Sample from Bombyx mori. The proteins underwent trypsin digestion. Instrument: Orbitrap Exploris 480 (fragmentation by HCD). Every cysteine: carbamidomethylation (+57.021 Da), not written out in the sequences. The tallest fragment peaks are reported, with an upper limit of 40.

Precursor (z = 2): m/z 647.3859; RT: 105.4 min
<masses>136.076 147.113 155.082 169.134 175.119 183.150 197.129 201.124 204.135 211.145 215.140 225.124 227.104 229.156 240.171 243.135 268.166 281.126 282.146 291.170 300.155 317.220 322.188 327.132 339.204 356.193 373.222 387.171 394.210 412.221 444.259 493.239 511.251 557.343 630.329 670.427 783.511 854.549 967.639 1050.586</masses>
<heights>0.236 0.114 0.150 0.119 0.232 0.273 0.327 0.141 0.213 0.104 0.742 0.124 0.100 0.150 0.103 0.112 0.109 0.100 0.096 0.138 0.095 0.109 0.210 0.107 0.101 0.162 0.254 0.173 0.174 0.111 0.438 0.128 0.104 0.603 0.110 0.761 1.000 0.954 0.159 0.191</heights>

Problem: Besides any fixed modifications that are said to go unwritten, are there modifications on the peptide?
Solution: The answer is no.

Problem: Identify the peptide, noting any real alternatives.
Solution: GDGPIALILAPTR
Assignment confidence: 0.90
Runners-up: none

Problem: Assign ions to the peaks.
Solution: y1 (175.12); y3 (373.22); y4 (444.26); y5 (557.34); y6 (670.43); y7 (783.51); y8 (854.55); y9 (967.64); b4 (327.13); b6 (511.25); y3-17 (356.19); b6-18 (493.24); GP internal (155.08); PI-28 internal (183.15); PI internal (211.15); GPI internal (268.17); GPIA internal (339.20)